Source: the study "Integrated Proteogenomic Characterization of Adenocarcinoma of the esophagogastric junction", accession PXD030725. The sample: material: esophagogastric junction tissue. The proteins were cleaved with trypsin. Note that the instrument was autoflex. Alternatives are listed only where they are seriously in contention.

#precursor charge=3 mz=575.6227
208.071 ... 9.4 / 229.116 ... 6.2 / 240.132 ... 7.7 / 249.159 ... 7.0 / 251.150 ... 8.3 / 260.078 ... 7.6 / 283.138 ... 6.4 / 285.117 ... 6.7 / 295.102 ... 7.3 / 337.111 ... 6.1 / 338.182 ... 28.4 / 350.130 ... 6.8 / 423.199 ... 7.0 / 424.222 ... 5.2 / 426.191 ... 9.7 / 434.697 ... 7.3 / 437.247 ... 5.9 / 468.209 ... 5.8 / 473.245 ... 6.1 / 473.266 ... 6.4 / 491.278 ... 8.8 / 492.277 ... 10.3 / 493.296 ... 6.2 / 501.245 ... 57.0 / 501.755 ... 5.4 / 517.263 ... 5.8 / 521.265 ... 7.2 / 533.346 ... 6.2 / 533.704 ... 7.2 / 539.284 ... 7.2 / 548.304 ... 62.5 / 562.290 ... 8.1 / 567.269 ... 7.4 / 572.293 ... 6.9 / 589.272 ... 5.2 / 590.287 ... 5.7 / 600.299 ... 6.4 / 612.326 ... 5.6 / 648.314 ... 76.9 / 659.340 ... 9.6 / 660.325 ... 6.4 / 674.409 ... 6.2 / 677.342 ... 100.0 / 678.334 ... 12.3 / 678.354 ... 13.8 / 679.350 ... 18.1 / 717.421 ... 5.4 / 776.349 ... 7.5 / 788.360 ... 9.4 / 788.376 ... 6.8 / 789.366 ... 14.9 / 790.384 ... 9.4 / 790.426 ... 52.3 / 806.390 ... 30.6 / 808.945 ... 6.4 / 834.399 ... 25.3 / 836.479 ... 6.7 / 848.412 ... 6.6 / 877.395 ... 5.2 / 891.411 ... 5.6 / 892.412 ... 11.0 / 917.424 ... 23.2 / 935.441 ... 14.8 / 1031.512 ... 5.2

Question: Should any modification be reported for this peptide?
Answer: Nope.

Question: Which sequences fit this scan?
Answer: SHIYFWTLEGGSLSK
Confidence: 99%

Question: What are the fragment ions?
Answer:
251.150: internal-HI
338.182: b3
424.222: internal-IYF
473.266: y5-H2O
491.278: y5
501.245: b4
539.284: y10²⁺
548.304: y6
648.314: b5
659.340: y7-H2O
660.325: y7-NH3
677.342: y7
790.426: y8
834.399: b6
917.424: b7-H2O
935.441: b7

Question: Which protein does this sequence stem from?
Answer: Echinoderm microtubule-associated protein-like 2 (EML2, O95834), residues 227 to 241.